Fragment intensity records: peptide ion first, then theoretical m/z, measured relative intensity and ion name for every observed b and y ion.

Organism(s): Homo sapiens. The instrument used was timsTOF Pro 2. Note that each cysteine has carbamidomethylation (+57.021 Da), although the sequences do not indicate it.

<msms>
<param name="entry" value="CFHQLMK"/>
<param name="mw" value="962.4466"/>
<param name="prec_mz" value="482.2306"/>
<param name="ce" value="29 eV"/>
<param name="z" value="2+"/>
<masses>278.15 308.11 391.24 445.17 519.30 573.22 656.35 686.31 803.42 817.35</masses>
<heights>502 858 418 412 418 435 999 581 819 243</heights>
<annotation>"y2" "b2" "y3" "b3" "y4" "b4" "y5" "b5" "y6" "b6"</annotation>
</msms>

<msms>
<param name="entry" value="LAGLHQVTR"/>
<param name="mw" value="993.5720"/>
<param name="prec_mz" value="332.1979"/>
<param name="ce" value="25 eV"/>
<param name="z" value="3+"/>
<masses>252.15 320.68 375.24 405.73 441.25 503.29 640.35 753.44 810.46</masses>
<heights>234 628 400 725 462 999 622 342 51</heights>
<annotation>"y4++" "y5++" "y3" "y7++" "y8++" "y4" "y5" "y6" "y7"</annotation>
</msms>

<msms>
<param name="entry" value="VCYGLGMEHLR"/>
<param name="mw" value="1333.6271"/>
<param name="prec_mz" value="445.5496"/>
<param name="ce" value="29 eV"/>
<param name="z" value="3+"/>
<masses>260.11 288.20 371.69 425.26 456.74 480.19 538.27 554.30 618.29 685.35 742.37 855.45 912.47 1075.54</masses>
<heights>139 208 146 381 85 56 121 91 127 277 999 121 421 113</heights>
<annotation>"b2" "y2" "y6++" "y3" "y8++" "b4" "y9++" "y4" "y10++" "y5" "y6" "y7" "y8" "y9"</annotation>
</msms>